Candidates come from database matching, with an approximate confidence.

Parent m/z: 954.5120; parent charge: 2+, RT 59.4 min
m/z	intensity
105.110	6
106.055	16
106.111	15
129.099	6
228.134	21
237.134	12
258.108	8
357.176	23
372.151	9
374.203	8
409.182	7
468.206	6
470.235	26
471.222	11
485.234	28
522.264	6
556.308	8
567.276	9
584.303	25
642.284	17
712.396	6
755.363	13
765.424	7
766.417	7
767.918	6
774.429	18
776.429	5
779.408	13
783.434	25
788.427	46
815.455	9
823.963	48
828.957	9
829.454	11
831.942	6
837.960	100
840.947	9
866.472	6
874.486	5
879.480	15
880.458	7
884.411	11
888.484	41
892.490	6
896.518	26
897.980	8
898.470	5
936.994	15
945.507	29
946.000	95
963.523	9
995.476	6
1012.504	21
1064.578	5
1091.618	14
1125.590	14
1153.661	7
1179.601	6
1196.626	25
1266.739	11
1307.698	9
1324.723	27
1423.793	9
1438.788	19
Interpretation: LNEQVKAIKELGDHVTN
Confidence: 99%
Close rivals: none
Modified residues: none | Elemental formula: C82H138N24O28 | Backbone bonds with an ion: 14 of 16 | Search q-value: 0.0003 | From protein: Ferritin heavy chain (FTH1, P02794) | Residues whose order the peaks leave open: L1-N2, G12-D13
Annotation: y4 470.235, y6 642.284, y7 755.363, y8 884.411, y9 1012.504, y10 1125.590, y11 1196.626, y12 1324.723, y13 1423.793, y14²⁺ 776.429, y15²⁺ 840.947, b2 228.134, b3 357.176, b4 485.234, b5 584.303, b6 712.396, b7 783.434, b8 896.518, b10 1153.661, b11 1266.739, b13 1438.788, b14²⁺ 788.427, b15²⁺ 837.960, b16²⁺ 888.484, y9-NH3 995.476, y11-NH3 1179.601, y12-NH3 1307.698, y14-NH3²⁺ 767.918, y15-H2O²⁺ 831.942, b4-NH3 468.206, b5-NH3 567.276, b7-H2O 765.424, b15-H2O²⁺ 828.957, b15-NH3²⁺ 829.454, a5 556.308, p-H2O²⁺ 945.507, p-NH3²⁺ 946.000, internal-HV 237.134, internal-EQ 258.108, internal-NEQ 372.151, internal-GDHV 409.182, internal-NEQV 471.222

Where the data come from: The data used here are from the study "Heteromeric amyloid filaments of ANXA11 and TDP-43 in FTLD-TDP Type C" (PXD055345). Derived from Homo sapiens. Conditions of this sample: material: prefrontal cortex, sarkosyl-insoluble filament extract; clinical group: FTLD-TDP type C; extract: sarkosyl-insoluble, chymotrypsin digest; fraction: 1. Proteins were digested with chymotrypsin. Mass spectrometer Q Exactive Plus, fragmentation HCD.